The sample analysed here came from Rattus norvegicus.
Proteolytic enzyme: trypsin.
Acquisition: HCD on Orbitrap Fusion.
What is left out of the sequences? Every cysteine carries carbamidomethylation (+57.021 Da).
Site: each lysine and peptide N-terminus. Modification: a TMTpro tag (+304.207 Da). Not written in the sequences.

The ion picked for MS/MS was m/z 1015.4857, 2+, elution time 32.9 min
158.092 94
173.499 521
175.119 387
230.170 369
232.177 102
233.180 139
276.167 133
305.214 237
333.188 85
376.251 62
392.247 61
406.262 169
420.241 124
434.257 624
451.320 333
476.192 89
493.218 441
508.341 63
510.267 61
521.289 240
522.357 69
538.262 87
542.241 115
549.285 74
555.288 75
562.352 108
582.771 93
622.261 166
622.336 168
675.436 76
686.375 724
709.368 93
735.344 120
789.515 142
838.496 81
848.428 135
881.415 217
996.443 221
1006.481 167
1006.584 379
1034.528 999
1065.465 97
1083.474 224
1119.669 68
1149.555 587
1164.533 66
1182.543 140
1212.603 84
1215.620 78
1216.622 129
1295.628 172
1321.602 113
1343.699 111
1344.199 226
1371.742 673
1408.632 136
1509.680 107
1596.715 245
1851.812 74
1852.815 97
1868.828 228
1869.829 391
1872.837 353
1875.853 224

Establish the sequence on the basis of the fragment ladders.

Precursor neutral mass is 2028.957 Da (m/z 1015.4857, charge state 2+).

Reading from the C-terminal end, the y series starts at water plus a proton (19.018):
y1 175.119: +156.101 = R
y3 333.188: +158.069 = a gap that fits A + S, or G + T (order open)
y4 493.218: +160.030 = C(+57.02)
y5 622.261: +129.043 = E
y6 735.344: +113.083 = L/I
y7 848.428: +113.084 = L/I
y9 1034.528: +186.100 = a gap that fits S + V (order open)
y10 1149.555: +115.027 = D
y12 1321.602: +172.047 = a gap that fits D + G (order open)
y13 1408.632: +87.030 = S
y14 1509.680: +101.048 = T
y15 1596.715: +87.035 = S
MH+ minus the last y ion: 433.25 = E with the terminal +304.21

Take a proton (1.007) as the start and read the b series from the N-terminus:
b1 434.257: +433.250 = E with the terminal +304.21
b2 521.289: +87.032 = S
b3 622.336: +101.047 = T
b4 709.368: +87.032 = S
b6 881.415: +172.047 = a gap that fits D + G (order open)
b7 996.443: +115.028 = D
b8 1083.474: +87.031 = S
b9 1182.543: +99.069 = V
b10 1295.628: +113.085 = L/I

The steps fix ESTS[172.047 Da]DSVLLEC[158.069 Da]R, where a mass stands for residues that they leave open. Read L as L or I.

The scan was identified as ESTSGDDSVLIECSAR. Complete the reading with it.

172.047 Da is GD, whose residues add up to 172.048.
158.069 Da is SA, whose residues add up to 158.069.
Total: 2028.959 Da calculated, 2028.957 Da from the precursor.

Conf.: confident
Ion assignments: y9 (1034.528); b1 (434.257); y10 (1149.555); y4 (493.218); y1 (175.119); y15 (1596.715); b2 (521.289); cleaved tag (305.214); b8 (1083.474); b7 (996.443); b6 (881.415); b10 (1295.628); a1 (406.262); b3 (622.336); prec-H2O^2+ (1006.481); y5 (622.261); b9 (1182.543); y13 (1408.632); y7 (848.428); y6 (735.344); y12 (1321.602); y14 (1509.680); b8-H2O (1065.465); y1-NH3 (158.092); b4 (709.368); y4-NH3 (476.192); y3 (333.188); b9-H2O (1164.533)